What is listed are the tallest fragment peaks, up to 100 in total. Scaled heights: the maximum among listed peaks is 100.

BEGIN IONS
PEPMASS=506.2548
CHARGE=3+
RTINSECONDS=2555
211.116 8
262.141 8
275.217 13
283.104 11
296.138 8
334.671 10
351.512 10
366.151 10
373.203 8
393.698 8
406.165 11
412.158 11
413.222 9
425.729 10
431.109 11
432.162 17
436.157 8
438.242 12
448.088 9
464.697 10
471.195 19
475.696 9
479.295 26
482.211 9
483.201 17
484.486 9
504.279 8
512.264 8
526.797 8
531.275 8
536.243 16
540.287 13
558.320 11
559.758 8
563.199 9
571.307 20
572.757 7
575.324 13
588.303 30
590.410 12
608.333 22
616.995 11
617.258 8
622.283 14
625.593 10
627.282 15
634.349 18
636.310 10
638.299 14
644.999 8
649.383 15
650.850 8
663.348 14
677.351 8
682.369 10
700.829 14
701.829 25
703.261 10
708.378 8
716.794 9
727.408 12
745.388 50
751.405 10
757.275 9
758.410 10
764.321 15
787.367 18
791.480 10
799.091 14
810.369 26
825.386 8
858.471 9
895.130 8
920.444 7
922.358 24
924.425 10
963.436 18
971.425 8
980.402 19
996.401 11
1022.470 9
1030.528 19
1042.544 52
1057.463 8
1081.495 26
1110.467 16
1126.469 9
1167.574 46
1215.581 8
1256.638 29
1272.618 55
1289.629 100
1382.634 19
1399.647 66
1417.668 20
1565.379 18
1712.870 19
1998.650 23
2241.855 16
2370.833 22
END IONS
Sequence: VQNDW[Oxidation]LHEGFKK
Match probability: 0.70
Also possible: something else (prob. 0.30)
Precursor neutral mass: 1515.743 Da
Fragment matches:
y6 2+ 373.203
internal HEGF 471.195
y4 479.295
y9 2+ 588.303
y5 608.333
y10-H2O 2+ 636.310
y11-NH3 2+ 700.829
y6 745.388
y7 858.471
y8-H2O 1042.544
y10-NH3 1272.618
y10 1289.629
y11-H2O 1399.647
y11 1417.668

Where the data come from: In terms of species, the sample is from Homo sapiens. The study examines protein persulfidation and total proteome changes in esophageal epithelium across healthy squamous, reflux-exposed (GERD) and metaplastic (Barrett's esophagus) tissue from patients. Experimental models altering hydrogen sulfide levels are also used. Sample conditions: material: esophageal biopsy. Enzymatic digestion was performed using trypsin. Which instrument? timsTOF Pro 2.